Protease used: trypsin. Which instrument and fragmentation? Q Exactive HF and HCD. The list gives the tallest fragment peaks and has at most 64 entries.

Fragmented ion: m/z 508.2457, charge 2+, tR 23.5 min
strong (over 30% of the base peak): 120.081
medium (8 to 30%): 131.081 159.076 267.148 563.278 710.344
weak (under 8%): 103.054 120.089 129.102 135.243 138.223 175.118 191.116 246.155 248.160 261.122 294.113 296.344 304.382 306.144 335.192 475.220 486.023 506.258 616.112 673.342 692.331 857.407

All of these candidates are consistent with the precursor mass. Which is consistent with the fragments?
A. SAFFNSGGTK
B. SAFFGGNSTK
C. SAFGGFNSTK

B, which is SAFFGGNSTK.

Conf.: secure, 99%
What each peak is:
immonium F 120.081
y1-H2O 129.102
a2 131.081
b2 159.076
y2 248.160
b3 306.144
y3 335.192
y5 506.258
y6 563.278
y7-H2O 692.331
y7 710.344
y8 857.407